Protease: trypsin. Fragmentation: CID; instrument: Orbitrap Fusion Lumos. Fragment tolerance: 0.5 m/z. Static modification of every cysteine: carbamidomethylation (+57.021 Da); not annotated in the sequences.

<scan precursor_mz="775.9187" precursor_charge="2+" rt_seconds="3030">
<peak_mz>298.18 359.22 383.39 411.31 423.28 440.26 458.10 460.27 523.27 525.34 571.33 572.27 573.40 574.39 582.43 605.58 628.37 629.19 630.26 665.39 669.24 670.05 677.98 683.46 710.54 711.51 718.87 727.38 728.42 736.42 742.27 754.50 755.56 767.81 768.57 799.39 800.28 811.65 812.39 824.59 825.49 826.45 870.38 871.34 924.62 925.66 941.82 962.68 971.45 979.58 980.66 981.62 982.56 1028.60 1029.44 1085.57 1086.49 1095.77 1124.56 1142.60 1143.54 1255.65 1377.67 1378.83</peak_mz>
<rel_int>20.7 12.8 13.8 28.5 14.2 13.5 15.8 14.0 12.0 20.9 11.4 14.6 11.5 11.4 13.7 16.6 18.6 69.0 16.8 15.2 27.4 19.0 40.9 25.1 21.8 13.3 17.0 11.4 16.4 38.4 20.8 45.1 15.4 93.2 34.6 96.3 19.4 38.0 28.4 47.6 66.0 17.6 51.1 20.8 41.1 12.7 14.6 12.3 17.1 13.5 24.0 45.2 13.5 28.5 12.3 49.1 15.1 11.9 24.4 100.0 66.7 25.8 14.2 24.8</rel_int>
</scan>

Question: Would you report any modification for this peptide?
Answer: None to report.

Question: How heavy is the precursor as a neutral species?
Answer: 1549.823 Da, calculated as (m/z − 1.00728) × 2.

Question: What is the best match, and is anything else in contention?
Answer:
1. DVGADLGVGGHLTALR, 0.99

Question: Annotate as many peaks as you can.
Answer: [(824.59, "y8"), (669.24, "y14(2+)"), (980.66, "y10"), (710.54, "y6"), (628.37, "b7"), (458.10, "b5"), (460.27, "y4"), (440.26, "b5-18"), (359.22, "y3"), (962.68, "y10-18"), (571.33, "b6"), (727.38, "b8")]

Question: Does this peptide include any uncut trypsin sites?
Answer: None present.

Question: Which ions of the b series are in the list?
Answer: b5, b6, b7 and b8.